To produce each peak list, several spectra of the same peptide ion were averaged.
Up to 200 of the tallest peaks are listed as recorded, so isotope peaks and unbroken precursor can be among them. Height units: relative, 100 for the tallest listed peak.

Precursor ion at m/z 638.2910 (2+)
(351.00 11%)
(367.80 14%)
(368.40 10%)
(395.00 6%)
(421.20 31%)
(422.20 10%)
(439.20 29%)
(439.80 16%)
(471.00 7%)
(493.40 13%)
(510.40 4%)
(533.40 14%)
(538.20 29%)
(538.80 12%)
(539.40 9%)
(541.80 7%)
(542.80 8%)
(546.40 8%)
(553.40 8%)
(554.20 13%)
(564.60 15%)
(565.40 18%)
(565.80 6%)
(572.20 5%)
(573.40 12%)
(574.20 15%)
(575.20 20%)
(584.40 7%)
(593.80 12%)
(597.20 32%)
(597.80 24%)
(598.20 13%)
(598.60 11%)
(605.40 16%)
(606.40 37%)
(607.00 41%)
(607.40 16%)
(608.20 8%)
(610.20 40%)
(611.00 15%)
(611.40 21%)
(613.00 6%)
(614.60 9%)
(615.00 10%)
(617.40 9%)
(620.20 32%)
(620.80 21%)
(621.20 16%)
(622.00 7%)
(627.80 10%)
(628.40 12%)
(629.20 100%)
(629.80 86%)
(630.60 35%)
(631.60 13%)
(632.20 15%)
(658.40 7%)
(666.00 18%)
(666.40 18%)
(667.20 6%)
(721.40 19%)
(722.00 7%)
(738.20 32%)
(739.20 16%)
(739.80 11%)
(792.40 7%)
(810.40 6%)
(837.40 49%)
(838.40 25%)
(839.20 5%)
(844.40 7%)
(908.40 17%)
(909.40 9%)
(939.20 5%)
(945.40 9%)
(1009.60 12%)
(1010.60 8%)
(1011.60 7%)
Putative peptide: (ac)-SHTAVQGSM(ox)GSR
ID confidence: 99%
Theoretical neutral mass: 1274.5673 Da | Matched intensity: 30% | Residues whose order the peaks leave open: S1-T3, G7-S8, M9-R12
Fragment matches: 421.20 (b4-H2O); 422.20 (b4-H2O 13C); 439.20 (b4); 538.20 (b5); 610.20 (y6); 629.20 (precursor-H2O²⁺); 738.20 (y7); 739.20 (y7 13C); 792.40 (b8-H2O); 810.40 (b8); 837.40 (y8); 838.40 (y8 13C); 908.40 (y9); 909.40 (y9 13C)

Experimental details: Sample organism: Danio rerio. Fragmentation | CID. Fragment m/z values are accurate only to about 0.5.